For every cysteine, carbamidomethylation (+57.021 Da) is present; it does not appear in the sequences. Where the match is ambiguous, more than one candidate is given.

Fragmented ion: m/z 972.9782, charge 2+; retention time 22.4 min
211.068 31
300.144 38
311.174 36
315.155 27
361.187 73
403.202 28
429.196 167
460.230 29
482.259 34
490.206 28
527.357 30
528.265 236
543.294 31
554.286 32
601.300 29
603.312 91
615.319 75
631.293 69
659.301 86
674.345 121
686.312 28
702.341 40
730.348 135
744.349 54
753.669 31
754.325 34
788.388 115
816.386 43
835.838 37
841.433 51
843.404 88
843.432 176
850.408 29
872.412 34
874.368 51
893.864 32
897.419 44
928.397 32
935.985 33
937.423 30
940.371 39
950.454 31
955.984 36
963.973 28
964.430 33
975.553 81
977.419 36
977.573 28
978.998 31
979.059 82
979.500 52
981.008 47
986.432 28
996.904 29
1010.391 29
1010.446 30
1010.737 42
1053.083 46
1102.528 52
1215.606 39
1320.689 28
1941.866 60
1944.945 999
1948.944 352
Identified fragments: y3 361.187, b4 429.196, b5 528.265, y5 603.312, b6 659.301, y6 674.345, b7 730.348, y7 788.388, b8 843.432, y15-NH3++ 850.408, precursor-H2O++ 963.973, y9 1102.528, y10 1215.606, precursor 1944.945
Top hit: VEAEVMALQWNALEADR
Conf.: 0.99
Mods: none
Theoretical neutral mass: 1943.9411 Da
Protein: Uncharacterized protein (Amuc_1426, B2UKX5)
Organism: Akkermansia muciniphila
Order not fixed by the main ion series: V1-E4, Q9-W10, L13-E14, A15-R17

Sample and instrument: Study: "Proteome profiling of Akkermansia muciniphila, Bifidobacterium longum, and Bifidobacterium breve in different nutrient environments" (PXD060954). The sample is from Akkermansia muciniphila ATCC BAA-835. Enzymatic digestion was performed using trypsin. Spectra were acquired on timsTOF Pro.